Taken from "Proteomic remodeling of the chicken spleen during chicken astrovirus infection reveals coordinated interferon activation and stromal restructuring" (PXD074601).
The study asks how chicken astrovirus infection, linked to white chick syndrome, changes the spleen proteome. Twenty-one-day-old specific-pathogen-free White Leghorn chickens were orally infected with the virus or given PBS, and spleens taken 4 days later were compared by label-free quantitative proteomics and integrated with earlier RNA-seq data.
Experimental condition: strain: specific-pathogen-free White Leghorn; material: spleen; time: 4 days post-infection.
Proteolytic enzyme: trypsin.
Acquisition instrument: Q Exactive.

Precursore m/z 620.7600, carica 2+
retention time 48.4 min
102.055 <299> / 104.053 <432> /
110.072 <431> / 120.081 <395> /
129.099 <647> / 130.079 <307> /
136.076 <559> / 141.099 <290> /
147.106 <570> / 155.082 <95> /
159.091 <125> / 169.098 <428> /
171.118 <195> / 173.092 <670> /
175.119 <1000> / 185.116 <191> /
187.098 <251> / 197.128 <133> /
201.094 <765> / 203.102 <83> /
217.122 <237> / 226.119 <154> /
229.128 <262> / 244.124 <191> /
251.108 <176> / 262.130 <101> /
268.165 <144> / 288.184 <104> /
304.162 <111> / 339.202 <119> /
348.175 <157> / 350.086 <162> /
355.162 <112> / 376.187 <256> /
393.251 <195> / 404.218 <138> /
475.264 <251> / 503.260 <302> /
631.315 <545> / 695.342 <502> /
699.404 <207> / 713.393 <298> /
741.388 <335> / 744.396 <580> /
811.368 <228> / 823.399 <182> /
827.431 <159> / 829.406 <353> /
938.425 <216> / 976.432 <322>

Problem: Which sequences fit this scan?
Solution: AEC(mmts)M(ox)LQQAER
Reliability: near certain, 99%

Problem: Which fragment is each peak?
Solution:
175.119	y1
304.162	y2
503.260	y4
631.315	y5
744.396	y6
350.086	b3
976.432	y8-64
173.092	a2
102.055	imm(E)
104.053	imm(M)

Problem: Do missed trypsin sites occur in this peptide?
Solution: No, none.

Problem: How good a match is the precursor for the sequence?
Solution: +0.7 ppm, based on a calculated m/z of 620.7596.

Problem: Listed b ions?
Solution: b3.